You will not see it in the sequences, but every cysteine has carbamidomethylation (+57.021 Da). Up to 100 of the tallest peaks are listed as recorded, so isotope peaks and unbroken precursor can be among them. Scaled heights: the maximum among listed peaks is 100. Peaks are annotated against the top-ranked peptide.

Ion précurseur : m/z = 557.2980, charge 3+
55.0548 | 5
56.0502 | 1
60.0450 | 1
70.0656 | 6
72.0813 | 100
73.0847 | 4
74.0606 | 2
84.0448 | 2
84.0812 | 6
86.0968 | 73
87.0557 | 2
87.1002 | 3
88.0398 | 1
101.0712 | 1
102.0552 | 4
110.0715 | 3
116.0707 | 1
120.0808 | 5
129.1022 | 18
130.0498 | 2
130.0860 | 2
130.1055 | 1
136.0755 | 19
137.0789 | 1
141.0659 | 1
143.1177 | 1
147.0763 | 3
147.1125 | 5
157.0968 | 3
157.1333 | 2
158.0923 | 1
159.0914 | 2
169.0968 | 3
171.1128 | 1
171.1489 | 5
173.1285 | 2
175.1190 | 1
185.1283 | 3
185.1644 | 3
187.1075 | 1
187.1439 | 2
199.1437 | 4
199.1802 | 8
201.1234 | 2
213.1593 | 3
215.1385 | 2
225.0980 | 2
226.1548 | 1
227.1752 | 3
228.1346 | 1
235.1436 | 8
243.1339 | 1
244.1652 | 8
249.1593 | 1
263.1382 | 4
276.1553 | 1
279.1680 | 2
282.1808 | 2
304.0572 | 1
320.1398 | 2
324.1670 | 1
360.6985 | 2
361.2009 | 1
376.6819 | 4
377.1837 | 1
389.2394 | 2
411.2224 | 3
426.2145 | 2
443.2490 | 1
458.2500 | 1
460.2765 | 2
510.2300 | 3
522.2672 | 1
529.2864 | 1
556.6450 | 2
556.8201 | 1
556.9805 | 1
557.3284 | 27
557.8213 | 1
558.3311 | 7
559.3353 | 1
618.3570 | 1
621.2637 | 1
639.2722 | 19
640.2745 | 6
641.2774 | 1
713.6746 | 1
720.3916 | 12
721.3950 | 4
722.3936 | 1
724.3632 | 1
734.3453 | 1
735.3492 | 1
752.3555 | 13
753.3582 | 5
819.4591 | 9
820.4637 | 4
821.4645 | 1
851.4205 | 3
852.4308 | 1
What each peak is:
mz,ion
147.1125,y1+
74.0606,y1++
276.1553,y2+
389.2394,y3+
460.2765,y4+
279.1680,y5++
720.3916,y6+
360.6985,y6++
819.4591,y7+
225.0980,b2+
324.1670,b3+
510.2300,b5+
639.2722,b6+
320.1398,b6++
752.3555,b7+
376.6819,b7++
851.4205,b8+
426.2145,b8++
129.1022,y1-H2O+
130.0860,y1-NH3+
443.2490,y4-NH3+
621.2637,b6-H2O+
734.3453,b7-H2O+
724.3632,a7+
157.0968,VG internal
157.1333,AL-CO internal
169.0968,PA internal
171.1489,VV-CO internal
185.1283,AL internal
185.1644,LV-CO internal
187.1075,SV internal
199.1437,VV internal
213.1593,LV internal
215.1385,EL-CO internal
235.1436,VY-CO internal
243.1339,EL internal
263.1382,VY internal
282.1808,PAL internal
411.2224,PALE internal
60.0450,Imm-S
70.0656,Imm-P
72.0813,Imm-V
84.0448,Imm-E-H2O
84.0812,Imm-K-NH3
86.0968,Imm-L/I
102.0552,Imm-E
110.0715,Imm-H
136.0755,Imm-Y
73.0847,Imm-V M+1
87.1002,Imm-L/I M+1
130.1055,y1-H2O+ M+1
137.0789,Imm-Y M+1
361.2009,y6++ M+1
377.1837,b7++ M+1
640.2745,b6+ M+1
641.2774,b6+ M+2
721.3950,y6+ M+1
722.3936,y6+ M+2
735.3492,b7-H2O+ M+1
753.3582,b7+ M+1
820.4637,y7+ M+1
821.4645,y7+ M+2
852.4308,b8+ M+1
Best candidate: HSVGEELVVYPALEK, almost certain, 99%
PTMs: none
Precursor error: -0.1 ppm
Bonds covered: 12 of 14
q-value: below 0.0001
From protein: HHE domain-containing protein (CNAG_00315, J9VIQ1)
Residues: 87-101
Taxon: Cryptococcus neoformans
Order not fixed by the main ion series: H1-S2, G4-E5

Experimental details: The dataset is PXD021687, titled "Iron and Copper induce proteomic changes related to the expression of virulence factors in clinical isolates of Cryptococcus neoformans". Taxon: Cryptococcus neoformans VNI. Sample details: strain: clinical isolate 2807 (VNI); material: cytoplasmic protein extract of yeast cells; medium: minimal medium. Digestion protease: trypsin. Acquired on Q Exactive HF.